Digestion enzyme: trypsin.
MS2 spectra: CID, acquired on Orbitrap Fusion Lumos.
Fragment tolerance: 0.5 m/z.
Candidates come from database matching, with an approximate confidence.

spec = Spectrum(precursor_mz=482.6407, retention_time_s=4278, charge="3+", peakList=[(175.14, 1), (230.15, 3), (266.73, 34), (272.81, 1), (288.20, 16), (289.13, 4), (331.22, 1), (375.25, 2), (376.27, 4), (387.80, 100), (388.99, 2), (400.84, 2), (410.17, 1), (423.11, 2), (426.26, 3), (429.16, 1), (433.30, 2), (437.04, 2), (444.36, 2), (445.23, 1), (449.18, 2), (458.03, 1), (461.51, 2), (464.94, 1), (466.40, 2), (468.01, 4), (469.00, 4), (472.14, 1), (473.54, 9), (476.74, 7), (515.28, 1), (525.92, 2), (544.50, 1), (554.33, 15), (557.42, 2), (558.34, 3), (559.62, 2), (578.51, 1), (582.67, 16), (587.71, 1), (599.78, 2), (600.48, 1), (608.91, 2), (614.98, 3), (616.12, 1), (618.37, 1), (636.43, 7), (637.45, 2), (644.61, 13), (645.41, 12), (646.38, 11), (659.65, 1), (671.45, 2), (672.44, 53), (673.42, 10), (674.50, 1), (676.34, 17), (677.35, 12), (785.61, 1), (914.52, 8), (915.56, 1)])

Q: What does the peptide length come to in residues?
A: A total of 8 residues.

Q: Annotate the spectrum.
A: 266.73 = y2++, 387.80 = y4++, 558.34 = y7++, 444.36 = b2, 557.42 = b3, 672.44 = b4, 914.52 = b6, 636.43 = b7++, 426.26 = b2-H2O, 476.74 = precursor-H2O+++, 673.42 = b4 isotope, 915.56 = b6 isotope

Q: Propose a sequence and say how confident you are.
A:
- [+229.1629]-TLIDLEK[+229.1629]R (high, 99%)

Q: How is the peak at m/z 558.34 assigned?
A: The signal at m/z 558.34 corresponds to y7++, namely the last 7 residues (LIDLEKR), charge 2+.